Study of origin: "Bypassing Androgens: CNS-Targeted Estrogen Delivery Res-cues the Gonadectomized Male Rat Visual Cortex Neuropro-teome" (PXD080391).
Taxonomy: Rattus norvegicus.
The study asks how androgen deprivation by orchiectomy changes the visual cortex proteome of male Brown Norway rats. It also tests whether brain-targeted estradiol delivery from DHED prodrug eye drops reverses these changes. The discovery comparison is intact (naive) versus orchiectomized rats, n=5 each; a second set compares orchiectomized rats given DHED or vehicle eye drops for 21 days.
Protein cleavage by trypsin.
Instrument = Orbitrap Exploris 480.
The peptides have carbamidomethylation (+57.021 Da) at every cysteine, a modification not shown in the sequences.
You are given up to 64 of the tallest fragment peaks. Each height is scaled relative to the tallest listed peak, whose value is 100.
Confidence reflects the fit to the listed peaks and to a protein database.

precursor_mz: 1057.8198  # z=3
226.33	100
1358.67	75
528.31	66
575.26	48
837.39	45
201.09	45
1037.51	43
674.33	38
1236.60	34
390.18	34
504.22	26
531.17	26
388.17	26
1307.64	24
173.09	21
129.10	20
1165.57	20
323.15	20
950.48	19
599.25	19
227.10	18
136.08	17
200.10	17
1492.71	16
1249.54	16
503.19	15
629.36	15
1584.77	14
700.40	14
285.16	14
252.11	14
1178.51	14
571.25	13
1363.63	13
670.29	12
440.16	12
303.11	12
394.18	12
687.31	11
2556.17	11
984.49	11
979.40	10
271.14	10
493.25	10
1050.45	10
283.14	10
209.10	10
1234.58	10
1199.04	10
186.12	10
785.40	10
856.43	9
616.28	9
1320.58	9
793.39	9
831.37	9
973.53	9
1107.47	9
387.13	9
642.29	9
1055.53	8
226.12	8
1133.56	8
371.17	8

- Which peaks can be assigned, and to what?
  390.18 y3; 504.22 y4; 575.26 y5; 674.33 y6; 837.39 y7; 950.48 y8; 1037.51 y9; 1165.57 y10; 1236.60 y11; 1307.64 y12; 1492.71 y15; 2556.17 y26; 201.09 b2; 503.19 b5; 616.28 b6; 687.31 b7; 1234.58 b12; 1363.63 b13; 1199.04 y24-NH3(2+); 599.25 b6-NH3; 670.29 b7-NH3; 831.37 b17-H2O(2+); 173.09 a2; 186.12 int. GK; 200.10 int. AQ; 209.10 int. HA; 252.11 int. NH; 271.14 int. AAQ; 285.16 int. NGL; 303.11 int. MNG; 323.15 int. ANH; 394.18 int. ANHA; 136.08 Y immonium

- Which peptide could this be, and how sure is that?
  AEMNGLAAQGKYEGSGDGGAAAQSLYVANHAY
Match confidence: almost certain, 99%
Alternatives: nothing close